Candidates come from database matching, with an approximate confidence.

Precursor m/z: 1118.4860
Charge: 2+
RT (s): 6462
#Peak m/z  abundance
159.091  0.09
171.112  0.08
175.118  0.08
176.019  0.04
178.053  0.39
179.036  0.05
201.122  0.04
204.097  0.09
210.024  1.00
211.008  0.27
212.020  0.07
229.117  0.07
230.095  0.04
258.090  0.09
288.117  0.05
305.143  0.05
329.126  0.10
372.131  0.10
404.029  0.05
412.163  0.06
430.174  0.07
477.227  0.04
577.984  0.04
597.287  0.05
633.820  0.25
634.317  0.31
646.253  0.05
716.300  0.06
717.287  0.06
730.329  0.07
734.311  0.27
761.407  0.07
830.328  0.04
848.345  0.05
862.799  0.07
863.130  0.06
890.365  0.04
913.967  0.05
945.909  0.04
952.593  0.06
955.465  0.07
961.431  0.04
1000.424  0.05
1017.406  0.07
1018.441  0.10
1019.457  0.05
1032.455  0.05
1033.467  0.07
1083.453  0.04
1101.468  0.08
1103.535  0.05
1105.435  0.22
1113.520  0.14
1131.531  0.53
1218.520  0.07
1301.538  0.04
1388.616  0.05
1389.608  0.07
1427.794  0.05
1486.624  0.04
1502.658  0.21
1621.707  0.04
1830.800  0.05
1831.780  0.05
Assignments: 204.10 y2 +NA, 305.14 y3 +T, 477.23 y5 +AT, 734.31 y7 +PC(cam), 848.35 y8 +N, 1105.44 y10 +PC(cam), 1218.52 y11 +L, 171.11 b2 +GL, 730.33 b7, 890.37 b8 +C(cam), 1018.44 b9 +K, 1131.53 b10 +L, 1388.62 b12 +PC(cam), 1502.66 b13 +N, 1830.80 b16 +PC(cam)A, 288.12 y3-NH3, 716.30 y7-H2O, 717.29 y7-NH3, 597.29 b6-H2O, 1000.42 b9-H2O, 1113.52 b10-H2O, 1103.54 a10, 329.13 int. PC(cam)A, 372.13 int. PC(cam)N, 430.17 int. PC(cam)AT, 1389.61 b12 M+1
Top hit: GLLDSEDC(cam)KLPC(cam)NPC(cam)ATTNA [0.99]
Modifications: carbamidomethylation on C8, carbamidomethylation on C12 and carbamidomethylation on C15
Theoretical neutral mass: 2234.9606 Da
Mass error: -1.4 ppm
Matched intensity: 40%
Cleavages seen: 11 of 19
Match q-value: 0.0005
Termini: one end was not made by the enzyme

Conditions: Species in the dataset: Homo sapiens and Mus musculus. Protease for the digest: trypsin. What were the spectra measured on? Q Exactive.